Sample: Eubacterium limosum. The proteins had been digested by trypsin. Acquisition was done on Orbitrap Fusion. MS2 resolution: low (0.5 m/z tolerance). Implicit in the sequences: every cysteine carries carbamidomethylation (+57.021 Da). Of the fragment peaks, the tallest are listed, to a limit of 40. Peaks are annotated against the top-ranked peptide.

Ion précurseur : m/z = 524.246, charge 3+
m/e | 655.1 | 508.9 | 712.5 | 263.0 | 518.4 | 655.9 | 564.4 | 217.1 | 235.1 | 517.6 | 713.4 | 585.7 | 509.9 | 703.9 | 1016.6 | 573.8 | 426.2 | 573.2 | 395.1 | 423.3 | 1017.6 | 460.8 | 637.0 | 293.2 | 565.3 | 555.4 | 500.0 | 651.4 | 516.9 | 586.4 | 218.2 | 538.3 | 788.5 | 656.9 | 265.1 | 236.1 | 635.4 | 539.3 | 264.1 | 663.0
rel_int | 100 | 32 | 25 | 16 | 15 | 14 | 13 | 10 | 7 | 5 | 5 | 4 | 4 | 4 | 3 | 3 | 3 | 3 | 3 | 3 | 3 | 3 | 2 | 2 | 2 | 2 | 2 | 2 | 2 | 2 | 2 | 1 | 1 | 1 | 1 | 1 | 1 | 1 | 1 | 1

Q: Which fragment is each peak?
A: 235.1 is a2, 263.0 is b2, 395.1 is y6^2, 423.3 is y3, 426.2 is b3, 508.9 is y8^2, 517.6 is b8^2, 518.4 is precursor-H2O^3, 555.4 is b4, 564.4 is y9-H2O^2, 573.2 is y9^2, 655.1 is y10^2, 712.5 is y11^2, 788.5 is y6, 1016.6 is y8, 1017.6 is y8+i

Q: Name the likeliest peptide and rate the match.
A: {"FDYEPMHIDYLK": "almost certain, 99%"}

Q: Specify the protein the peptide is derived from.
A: Nucleoside triphosphate pyrophosphohydrolase (B2M23_20685, A0AAC9QYY3), residues 72 to 83; number of other genes with the same peptide: 1.

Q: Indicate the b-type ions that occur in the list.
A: b2, b3, b4 and b8.

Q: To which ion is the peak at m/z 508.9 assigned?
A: Peak at m/z 508.9, assigned y8^2: the last 8 residues (PMHIDYLK), charge 2+.